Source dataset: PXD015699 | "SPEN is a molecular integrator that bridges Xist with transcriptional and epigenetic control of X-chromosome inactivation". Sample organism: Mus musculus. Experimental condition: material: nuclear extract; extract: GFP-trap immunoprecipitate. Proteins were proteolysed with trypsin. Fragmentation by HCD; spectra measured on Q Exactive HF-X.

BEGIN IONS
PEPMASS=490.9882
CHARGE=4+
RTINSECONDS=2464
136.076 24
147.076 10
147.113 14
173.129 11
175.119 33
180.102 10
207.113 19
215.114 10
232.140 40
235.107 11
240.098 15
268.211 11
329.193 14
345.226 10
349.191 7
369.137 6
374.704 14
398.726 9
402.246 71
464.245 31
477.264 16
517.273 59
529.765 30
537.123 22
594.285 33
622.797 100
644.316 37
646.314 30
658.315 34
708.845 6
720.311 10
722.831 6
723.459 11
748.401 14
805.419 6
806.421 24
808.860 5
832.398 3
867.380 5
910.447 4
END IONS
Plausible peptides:
1. RTGRPEVMMEGAEDGLGR 0.99
Mods: none
Chemical formula: C78H133N27O28S2
Calculated mass: 1959.9255 Da
Error: -0.9 ppm
Matched intensity: 61%
Bond coverage: 12 of 17
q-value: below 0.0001
From protein: Bromodomain adjacent to zinc finger domain protein 2A (Baz2a, Q91YE5)
Residues: 1014-1031
Measured neutral mass: 1959.924 Da
Order taken from the database: R1-E6
Fragment annotation: {"y1+": 175.119, "y2-NH3+": 215.114, "y2+": 232.140, "y3+": 345.226, "b6++": 349.191, "b7++": 398.726, "y4+": 402.246, "b8++": 464.245, "y5+": 517.273, "b9++": 529.765, "b10++": 594.285, "b11++": 622.797, "y6+": 646.314, "b12++": 658.315, "b13++": 722.831, "b15++": 808.860}